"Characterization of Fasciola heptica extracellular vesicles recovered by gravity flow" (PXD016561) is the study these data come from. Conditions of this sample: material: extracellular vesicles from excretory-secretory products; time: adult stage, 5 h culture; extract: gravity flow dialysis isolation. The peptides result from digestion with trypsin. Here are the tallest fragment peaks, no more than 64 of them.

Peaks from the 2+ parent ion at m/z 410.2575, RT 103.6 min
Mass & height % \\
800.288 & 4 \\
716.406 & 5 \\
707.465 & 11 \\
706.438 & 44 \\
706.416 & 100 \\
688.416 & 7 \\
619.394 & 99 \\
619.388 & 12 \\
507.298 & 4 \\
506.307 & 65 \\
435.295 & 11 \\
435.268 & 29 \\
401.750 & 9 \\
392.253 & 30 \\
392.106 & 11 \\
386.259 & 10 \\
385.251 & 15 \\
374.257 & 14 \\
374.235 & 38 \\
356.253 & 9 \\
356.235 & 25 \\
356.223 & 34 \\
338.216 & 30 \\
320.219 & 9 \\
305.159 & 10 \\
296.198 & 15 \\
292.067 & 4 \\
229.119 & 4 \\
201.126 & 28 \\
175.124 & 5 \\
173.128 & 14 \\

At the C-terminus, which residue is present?
Arginine (R)

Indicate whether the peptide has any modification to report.
No.

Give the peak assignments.
a_2 = 173.128; b_2 = 201.126; b_3-H2O = 296.198; y_2-NH3 = 305.159; b_4 = 385.251; precursor-NH3(2+) = 401.750; y_3 = 435.268; y_4 = 506.307; y_5 = 619.394; y_6-H2O = 688.416; y_6 = 706.416

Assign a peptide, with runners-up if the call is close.
ISLALFR
How sure: fairly high
Other candidates: -

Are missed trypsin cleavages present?
It has none.